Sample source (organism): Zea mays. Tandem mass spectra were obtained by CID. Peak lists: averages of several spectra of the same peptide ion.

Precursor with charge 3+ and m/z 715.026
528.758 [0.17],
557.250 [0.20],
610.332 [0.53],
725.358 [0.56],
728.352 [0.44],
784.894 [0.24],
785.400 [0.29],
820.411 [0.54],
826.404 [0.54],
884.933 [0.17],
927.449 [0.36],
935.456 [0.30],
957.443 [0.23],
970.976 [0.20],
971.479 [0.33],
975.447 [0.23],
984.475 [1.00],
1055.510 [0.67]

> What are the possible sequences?
1) TTATEALTADLAGTTN[Deamidated]GAVHAR (very strong, 99%)

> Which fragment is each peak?
557.25: b6-H2O
610.33: y6
725.36: y7
728.35: y15^2
784.89: y16^2
785.40: y16^2 iso1
820.41: y17^2
826.40: y8
884.93: y18^2
927.45: y9
935.46: y19^2
957.44: b10-H2O
970.98: y20^2
971.48: y20^2 iso1
975.45: b10
984.48: y10
1055.51: y11

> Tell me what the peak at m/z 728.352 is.
The annotation at m/z 728.352 is y15^2, which stands for the last 15 residues (TADLAGTTNGAVHAR), charge 2+.

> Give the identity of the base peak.
The signal at m/z 984.475 is annotated y10: the last 10 residues (GTTNGAVHAR), charge 1+.

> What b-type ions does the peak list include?
b10.

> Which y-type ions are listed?
y6, y7, y8, y9, y10, y11, y15, y16, y17, y18, y19 and y20.